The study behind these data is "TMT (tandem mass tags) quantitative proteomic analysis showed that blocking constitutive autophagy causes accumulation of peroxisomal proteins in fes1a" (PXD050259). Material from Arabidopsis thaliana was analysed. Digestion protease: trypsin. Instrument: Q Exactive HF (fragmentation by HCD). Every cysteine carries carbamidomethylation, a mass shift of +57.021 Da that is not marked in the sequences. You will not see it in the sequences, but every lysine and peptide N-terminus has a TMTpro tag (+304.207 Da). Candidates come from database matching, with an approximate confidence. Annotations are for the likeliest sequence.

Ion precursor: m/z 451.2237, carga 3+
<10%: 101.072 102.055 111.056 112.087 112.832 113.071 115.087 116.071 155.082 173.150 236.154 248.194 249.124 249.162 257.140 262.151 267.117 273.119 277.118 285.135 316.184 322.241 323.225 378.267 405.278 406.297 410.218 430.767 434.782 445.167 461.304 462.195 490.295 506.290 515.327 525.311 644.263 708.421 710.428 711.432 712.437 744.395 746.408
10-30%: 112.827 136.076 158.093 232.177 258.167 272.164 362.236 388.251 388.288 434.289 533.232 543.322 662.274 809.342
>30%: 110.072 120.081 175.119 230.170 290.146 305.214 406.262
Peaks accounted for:
175.119 y(1) +R
290.146 y(2) +D
462.195 y(4) +GD
533.232 y(5) +A
267.117 y(5)++
662.274 y(6) +E
809.342 y(7) +F
406.262 b(1) +T
543.322 b(2) +H
272.164 b(2)++
410.218 b(4)++ +FE
158.093 y(1)-NH3
273.119 y(2)-NH3
445.167 y(4)-NH3
644.263 y(6)-H2O
525.311 b(2)-H2O
378.267 a(1)
515.327 a(2)
249.124 internal FE-CO
257.140 internal HF-CO
277.118 internal FE
285.135 internal HF
102.055 E immonium
110.072 H immonium
112.087 R-NH3 immonium
120.081 F immonium
305.214 whole tag
Rank 1: THFEAGDDR 0.99
Molecular formula: C51[13C]7H87N15[15N]2O20; Bonds covered: 7 of 8; Precursor neutral mass: 1350.649 Da